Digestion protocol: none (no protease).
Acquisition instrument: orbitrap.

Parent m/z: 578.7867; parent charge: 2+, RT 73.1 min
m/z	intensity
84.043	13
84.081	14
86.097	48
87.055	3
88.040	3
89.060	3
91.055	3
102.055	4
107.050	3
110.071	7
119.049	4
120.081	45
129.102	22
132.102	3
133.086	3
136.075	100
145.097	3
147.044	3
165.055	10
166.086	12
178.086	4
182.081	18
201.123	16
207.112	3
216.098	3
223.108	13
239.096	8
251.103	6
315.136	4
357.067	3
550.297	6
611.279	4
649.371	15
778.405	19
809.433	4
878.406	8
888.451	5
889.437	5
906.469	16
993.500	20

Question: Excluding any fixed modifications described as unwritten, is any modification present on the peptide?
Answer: No, none to report.

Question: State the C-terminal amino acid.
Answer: The residue is phenylalanine (F).

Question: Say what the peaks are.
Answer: 166.086 (y1+), 550.297 (y4+), 649.371 (y5+), 778.405 (y6+), 906.469 (y7+), 993.500 (y8+), 251.103 (b2+), 878.406 (b7+), 888.451 (y7-H2O+), 889.437 (y7-NH3+), 223.108 (a2+), 216.098 (int. SQ), 86.097 (imm. L/I), 88.040 (imm. D), 102.055 (imm. E), 120.081 (imm. F), 136.075 (imm. Y)

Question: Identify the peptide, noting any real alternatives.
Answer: {"YSQEVRDLF": 0.99}